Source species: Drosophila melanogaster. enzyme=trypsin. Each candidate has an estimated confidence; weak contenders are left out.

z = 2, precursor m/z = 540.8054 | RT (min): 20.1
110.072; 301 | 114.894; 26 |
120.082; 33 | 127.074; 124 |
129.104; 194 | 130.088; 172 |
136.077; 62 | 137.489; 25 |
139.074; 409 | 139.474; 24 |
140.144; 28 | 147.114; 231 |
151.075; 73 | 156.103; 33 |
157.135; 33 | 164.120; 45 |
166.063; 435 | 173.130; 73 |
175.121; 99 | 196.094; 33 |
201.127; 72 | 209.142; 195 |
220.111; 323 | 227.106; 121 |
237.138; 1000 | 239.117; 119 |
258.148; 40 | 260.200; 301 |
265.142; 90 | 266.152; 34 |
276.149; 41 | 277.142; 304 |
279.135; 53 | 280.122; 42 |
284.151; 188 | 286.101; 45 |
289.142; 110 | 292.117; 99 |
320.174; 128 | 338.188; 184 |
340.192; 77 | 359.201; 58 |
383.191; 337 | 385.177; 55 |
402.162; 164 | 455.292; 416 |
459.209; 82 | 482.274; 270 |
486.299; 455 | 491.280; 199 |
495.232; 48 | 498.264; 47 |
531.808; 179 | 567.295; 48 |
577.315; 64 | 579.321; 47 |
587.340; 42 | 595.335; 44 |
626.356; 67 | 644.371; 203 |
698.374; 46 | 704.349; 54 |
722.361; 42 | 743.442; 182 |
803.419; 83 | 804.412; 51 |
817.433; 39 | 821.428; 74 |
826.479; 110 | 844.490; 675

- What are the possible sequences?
  VHTVGTPEIK
Match probability: 99%

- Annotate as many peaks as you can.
  * 147.114 = y1
* 260.200 = y2
* 486.299 = y4
* 644.371 = y6
* 743.442 = y7
* 844.490 = y8
* 491.280 = y9^2
* 237.138 = b2
* 338.188 = b3
* 595.335 = b6
* 821.428 = b8
* 129.104 = y1-H2O
* 130.088 = y1-NH3
* 626.356 = y6-H2O
* 826.479 = y8-H2O
* 482.274 = y9-H2O^2
* 320.174 = b3-H2O
* 577.315 = b6-H2O
* 803.419 = b8-H2O
* 209.142 = a2
* 531.808 = p-H2O^2
* 173.130 = int. TV-CO
* 201.127 = int. TV
* 227.106 = int. PE
* 239.117 = int. HT
* 258.148 = int. TVG
* 340.192 = int. PEI
* 385.177 = int. GTPE
* 110.072 = immonium H

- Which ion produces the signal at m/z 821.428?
  The peak at m/z 821.428 is assigned to b8, which represents the first 8 residues (VHTVGTPE), charge 1+.

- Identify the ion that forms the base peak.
  That peak, m/z 237.138, is b2: the first 2 residues (VH), charge 1+.

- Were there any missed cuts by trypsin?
  Zero.